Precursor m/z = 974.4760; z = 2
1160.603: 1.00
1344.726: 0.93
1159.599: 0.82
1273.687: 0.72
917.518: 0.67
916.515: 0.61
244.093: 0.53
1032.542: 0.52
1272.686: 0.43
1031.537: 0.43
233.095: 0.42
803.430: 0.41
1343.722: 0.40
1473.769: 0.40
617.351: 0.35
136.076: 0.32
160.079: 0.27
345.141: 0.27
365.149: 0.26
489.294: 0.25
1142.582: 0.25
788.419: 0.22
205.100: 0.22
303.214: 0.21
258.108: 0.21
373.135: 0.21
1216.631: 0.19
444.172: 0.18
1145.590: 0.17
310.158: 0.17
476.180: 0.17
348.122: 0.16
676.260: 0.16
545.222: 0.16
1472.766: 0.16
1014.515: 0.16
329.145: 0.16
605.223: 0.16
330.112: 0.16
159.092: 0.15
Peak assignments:
159.092 → imm. W
205.100 → a2
233.095 → b2
244.093 → internal DQ
258.108 → internal QE
303.214 → y2
329.145 → internal QEA
330.112 → b3-H2O
345.141 → internal TDQ
348.122 → b3
373.135 → internal DQE
444.172 → internal DQEA
476.180 → b4
489.294 → y3
605.223 → b5
617.351 → y4
676.260 → b6
803.430 → y5
916.515 → y6
917.518 → y6 M+1
1014.515 → y7-NH3
1031.537 → y7
1032.542 → y7 M+1
1142.582 → y8-NH3
1159.599 → y8
1160.603 → y8 M+1
1272.686 → y9
1343.722 → y10
1472.766 → y11
Peptide call: MTDQEAIQDLWQWRK
How sure: high
Modifications: none
Mass error: +3.4 ppm
Backbone bonds with an ion: 12 of 14
Protein: Nucleophosmin (Npm1, Q61937)
Order not fixed by the main ion series: M1-T2, R14-K15

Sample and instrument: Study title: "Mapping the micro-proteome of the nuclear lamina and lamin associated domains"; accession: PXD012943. The sample originates from Mus musculus. The proteins underwent trypsin digestion. Run on LTQ Orbitrap, fragmented with HCD.